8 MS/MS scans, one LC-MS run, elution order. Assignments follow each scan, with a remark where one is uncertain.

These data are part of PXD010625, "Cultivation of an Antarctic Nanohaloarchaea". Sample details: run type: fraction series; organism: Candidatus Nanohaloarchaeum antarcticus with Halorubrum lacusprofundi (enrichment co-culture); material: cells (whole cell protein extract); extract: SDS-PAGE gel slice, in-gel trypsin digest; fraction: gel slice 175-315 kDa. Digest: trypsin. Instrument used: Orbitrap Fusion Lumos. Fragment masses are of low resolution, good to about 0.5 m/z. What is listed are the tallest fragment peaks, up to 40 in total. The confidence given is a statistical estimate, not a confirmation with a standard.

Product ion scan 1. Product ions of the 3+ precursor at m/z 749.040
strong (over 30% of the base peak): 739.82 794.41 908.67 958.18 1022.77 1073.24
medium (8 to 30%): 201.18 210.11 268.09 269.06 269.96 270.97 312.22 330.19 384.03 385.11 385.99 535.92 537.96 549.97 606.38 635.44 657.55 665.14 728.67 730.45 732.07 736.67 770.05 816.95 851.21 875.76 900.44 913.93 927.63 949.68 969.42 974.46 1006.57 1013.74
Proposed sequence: VTEVDLDDETGERHVTTSIK as its M+1 isotope
Reliability: 99%
Modified residues: none
Monoisotopic mass: 2243.0917 Da
Labelled peaks: 908.67 is y16^2, 1022.77 is y18^2, 958.18 is y17^2, 1073.24 is y19^2, 794.41 is y14^2, 851.21 is y15^2, 730.45 is b13^2, 535.92 is y9^2, 330.19 is b3, 949.68 is b17^2, 201.18 is b2, 312.22 is b3-18

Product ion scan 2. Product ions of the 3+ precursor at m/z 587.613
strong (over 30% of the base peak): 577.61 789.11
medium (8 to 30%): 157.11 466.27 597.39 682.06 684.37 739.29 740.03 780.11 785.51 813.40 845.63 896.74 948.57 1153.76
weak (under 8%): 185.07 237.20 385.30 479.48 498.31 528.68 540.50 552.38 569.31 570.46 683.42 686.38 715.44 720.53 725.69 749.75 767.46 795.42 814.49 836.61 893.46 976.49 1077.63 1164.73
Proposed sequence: ALVDR[+14.0157]DTYESMYQR
Reliability: 40%
Lower-ranked matches: ALVDRD[+14.0157]TYESMYQR (25%); ALVD[+14.0157]RDTYESMYQR (25%)
The site of the modification is ambiguous.
Labelled peaks under the best match: 789.11 is y12^2, 684.37 is y5, 780.11 is y12-18^2, 813.40 is y6, 466.27 is y3, 739.29 is y11^2, 948.57 is b8, 597.39 is y4, 157.11 is y1-18 or a2, 845.63 is y13^2, 785.51 is b7, 682.06 is y10^2, 767.46 is b7-18, 569.31 is b5, 976.49 is y7, 795.42 is y6-18, 185.07 is b2, 1164.73 is b10, 814.49 is y6 13C, 552.38 is b5-17, 836.61 is y13-18^2

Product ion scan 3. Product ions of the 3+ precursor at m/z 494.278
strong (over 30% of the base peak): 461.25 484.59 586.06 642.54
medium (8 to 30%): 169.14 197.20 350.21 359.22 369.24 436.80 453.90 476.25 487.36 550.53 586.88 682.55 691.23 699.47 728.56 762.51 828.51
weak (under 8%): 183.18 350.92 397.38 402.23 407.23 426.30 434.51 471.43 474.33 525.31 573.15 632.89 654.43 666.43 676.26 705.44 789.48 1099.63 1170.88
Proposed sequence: VPLADGVEPKDIAR as its M+1 isotope
Reliability: 99%
Modified residues: none
Monoisotopic mass: 1478.8093 Da
Labelled peaks: 461.25 is y13^3, 642.54 is y12^2, 586.06 is y11^2, 691.23 is y13^2, 699.47 is y6, 550.53 is y10^2, 350.21 is y6^2, 828.51 is y7, 197.20 is b2, 169.14 is a2, 359.22 is y3, 474.33 is y4, 1099.63 is y10, 525.31 is a6

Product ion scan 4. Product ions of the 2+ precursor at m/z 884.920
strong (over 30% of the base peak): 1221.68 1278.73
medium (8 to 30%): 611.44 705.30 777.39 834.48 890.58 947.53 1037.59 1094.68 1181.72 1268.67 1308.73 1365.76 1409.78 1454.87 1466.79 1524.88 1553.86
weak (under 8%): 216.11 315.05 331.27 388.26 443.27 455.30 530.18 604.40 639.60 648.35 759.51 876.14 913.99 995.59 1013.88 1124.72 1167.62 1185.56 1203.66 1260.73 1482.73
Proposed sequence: [+57.0215]-SASGTSPSFIETSEGVR
Reliability: 65%
Lower-ranked matches: something unlisted (35%)
Labelled peaks: 1221.68 is y11, 1308.73 is y12, 1466.79 is y14, 1553.86 is y15, 777.39 is y7, 705.30 is y13^2, 890.58 is y8, 611.44 is y11^2, 1409.78 is y13, 1037.59 is y9, 216.11 is b2, 648.35 is y6, 331.27 is y3, 759.51 is y7-18, 1124.72 is y10, 1203.66 is y11-18, 876.14 is parent-18^2

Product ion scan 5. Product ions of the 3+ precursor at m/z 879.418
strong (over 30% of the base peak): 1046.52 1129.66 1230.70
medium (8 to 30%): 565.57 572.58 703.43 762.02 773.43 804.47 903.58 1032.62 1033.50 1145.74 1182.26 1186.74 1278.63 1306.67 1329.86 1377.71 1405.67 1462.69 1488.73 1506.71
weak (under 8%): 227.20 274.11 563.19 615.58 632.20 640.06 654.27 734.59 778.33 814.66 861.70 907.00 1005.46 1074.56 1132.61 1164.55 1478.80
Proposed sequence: SWAGSDRDGNPYVTPEVTANTLER as its M+1 isotope
Reliability: 99%
Modified residues: none
Monoisotopic mass: 2634.2310 Da
Labelled peaks: 1129.66 is y10, 1046.52 is b10, 1230.70 is y11, 804.47 is y7, 903.58 is y8, 1506.71 is b14, 1306.67 is b12, 565.57 is y10^2, 1329.86 is y12, 1405.67 is b13, 703.43 is y6, 1377.71 is a13, 1032.62 is y9, 1278.63 is a12, 572.58 is b11^2, 1488.73 is b14-18, 274.11 is b2, 654.27 is b12^2

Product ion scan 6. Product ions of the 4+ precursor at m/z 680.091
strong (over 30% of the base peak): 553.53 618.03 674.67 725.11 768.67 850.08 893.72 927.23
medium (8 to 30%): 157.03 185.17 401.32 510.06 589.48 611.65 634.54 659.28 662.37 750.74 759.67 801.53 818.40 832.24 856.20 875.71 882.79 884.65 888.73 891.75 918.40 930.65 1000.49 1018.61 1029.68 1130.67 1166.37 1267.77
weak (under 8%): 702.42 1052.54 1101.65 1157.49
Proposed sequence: AVSQESDTLSYSTIESPGYVGTIRR as its M+1 isotope
Reliability: 99%
Modified residues: none
Monoisotopic mass: 2715.3352 Da
Labelled peaks: 927.23 is b18^2, 768.67 is y14^2, 618.03 is y11^2, 725.11 is y13^2, 674.67 is y12^2, 893.72 is y16^2, 850.08 is y15^2 or b16^2, 553.53 is y10^2, 157.03 is y1-18, 510.06 is y9^2 or b10^2, 882.79 is y24^3, 818.40 is b8, 1166.37 is y21^2, 884.65 is y16-18^2, 1018.61 is y9, 1101.65 is y20^2

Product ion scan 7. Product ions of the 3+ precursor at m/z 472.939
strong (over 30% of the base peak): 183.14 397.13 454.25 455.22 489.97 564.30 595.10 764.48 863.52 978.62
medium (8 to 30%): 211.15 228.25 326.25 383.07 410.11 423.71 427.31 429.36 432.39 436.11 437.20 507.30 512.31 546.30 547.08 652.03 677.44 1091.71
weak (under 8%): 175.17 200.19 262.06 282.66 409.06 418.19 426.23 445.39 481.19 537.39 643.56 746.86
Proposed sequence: LNPLDVSLGGFKR as its M+1 isotope
Reliability: 99%
Modified residues: none
Monoisotopic mass: 1414.7932 Da
Labelled peaks: 595.10 is y11^2, 397.13 is y11^3, 764.48 is y7, 978.62 is y9, 455.22 is b9^2, 564.30 is y5, 489.97 is y9^2, 863.52 is y8, 1091.71 is y10, 432.39 is y8^2, 211.15 is b2-17, 677.44 is y6, 228.25 is b2, 546.30 is y10^2 or y5-18, 383.07 is y7^2, 507.30 is y4, 652.03 is y12^2, 175.17 is y1, 200.19 is a2, 537.39 is y10-18^2

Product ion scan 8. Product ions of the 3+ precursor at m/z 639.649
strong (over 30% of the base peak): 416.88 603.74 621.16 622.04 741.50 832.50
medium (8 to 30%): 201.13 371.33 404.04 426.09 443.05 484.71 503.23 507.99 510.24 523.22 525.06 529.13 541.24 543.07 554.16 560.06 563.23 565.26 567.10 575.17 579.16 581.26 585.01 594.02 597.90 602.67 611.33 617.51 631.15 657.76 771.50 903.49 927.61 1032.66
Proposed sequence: DLAADLGDLEAPGLEMGTK as its M+1 isotope
Reliability: 90%
Modified residues: none
Monoisotopic mass: 1914.9245 Da
Labelled peaks: 622.04 is y12-18^2, 832.50 is y8, 416.88 is y8^2, 371.33 is b4, 903.49 is y9, 543.07 is b11^2, 565.26 is y5, 631.15 is y12^2, 201.13 is a2, 443.05 is b9^2, 771.50 is b8, 1032.66 is y10, 581.26 is b6-18